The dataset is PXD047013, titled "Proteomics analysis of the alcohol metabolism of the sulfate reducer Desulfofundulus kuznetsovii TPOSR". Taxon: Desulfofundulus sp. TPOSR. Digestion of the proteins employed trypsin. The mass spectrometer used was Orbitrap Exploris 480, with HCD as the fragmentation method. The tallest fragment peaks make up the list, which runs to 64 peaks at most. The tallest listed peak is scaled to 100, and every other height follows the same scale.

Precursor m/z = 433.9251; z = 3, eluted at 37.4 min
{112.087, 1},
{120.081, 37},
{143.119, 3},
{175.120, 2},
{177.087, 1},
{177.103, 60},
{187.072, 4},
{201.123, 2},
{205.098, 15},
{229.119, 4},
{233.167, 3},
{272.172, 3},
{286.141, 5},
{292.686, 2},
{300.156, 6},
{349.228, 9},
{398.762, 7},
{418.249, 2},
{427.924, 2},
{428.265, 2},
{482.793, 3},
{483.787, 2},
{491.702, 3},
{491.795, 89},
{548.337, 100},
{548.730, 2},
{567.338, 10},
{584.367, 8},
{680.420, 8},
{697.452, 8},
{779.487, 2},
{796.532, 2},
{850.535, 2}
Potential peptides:
1. GFLDAVLGVRPR (99%)
Mods: none; Molecular formula: C59H98N18O15; Share of listed intensity explained: 95%; From protein: Uncharacterized protein (SAMN02745219_02174, A0A1M6I145); Measured neutral mass: 1298.753 Da; Residues the ladder does not order: G1-F2, D4-A5, G8-R10
Peak annotations:
112.09  Imm-R-NH3
120.08  Imm-F
175.12  y1+
177.10  a2+
187.07  int. DA
201.12  int. LD-CO
205.10  b2+
229.12  int. LD
272.17  y2+
286.14  int. DAV
292.69  y5++
300.16  int. LDA
349.23  y6++
398.76  y7++
427.92  parent-H2O+++
482.79  y9-H2O++
491.80  y9++
548.34  y10++
567.34  y5-NH3+
584.37  y5+
680.42  y6-NH3+
697.45  y6+
779.49  y7-NH3+
850.54  y8-NH3+